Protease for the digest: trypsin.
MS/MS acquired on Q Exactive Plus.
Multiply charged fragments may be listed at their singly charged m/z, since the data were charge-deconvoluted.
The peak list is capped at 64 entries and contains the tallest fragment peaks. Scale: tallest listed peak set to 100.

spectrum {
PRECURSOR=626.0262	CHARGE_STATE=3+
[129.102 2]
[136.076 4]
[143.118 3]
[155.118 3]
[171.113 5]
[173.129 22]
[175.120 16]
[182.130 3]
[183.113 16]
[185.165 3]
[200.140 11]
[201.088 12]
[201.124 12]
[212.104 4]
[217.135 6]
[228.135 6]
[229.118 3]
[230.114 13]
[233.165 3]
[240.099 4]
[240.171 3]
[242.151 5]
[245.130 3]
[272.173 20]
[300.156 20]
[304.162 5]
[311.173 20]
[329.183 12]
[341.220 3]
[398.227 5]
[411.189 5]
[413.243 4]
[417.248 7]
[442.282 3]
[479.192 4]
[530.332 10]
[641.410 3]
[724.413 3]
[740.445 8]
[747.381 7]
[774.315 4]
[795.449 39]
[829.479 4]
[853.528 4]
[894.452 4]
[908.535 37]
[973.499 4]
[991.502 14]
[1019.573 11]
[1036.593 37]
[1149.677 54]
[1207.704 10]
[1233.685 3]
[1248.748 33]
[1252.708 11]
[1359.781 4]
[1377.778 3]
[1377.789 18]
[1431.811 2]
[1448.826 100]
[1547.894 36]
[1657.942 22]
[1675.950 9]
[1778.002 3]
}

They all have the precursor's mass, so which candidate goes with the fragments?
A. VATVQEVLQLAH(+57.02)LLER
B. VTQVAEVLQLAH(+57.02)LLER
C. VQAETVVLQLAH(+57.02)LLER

Option B. Totals of matched b and y ions: 13 for A, 17 for B and 13 for C.

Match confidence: fairly confident, 90%
Labelled peaks: internal VA-28 (143.118); internal VA (171.113); a2 (173.129); y1 (175.120); b2-18 (183.113); internal QV-28 (200.140); internal AE (201.088); b2 (201.124); internal TQ-18 (212.104); internal QV (228.135); internal EV (229.118); internal TQ (230.114); internal LQ (242.151); internal VAE (300.156); y2 (304.162); b3-18 (311.173); b3 (329.183); internal VLQ (341.220); y6^2 (398.227); internal AEVL (413.243); y3 (417.248); y4 (530.332); y5 (724.413); y6 (795.449); y14-18^2 (829.479); y7 (908.535); y8-17 (1019.573); y8 (1036.593); y9 (1149.677); y10 (1248.748); y11-18 (1359.781); y11 (1377.789); y12-17 (1431.811); y12 (1448.826); y13 (1547.894); y14-18 (1657.942); y14 (1675.950)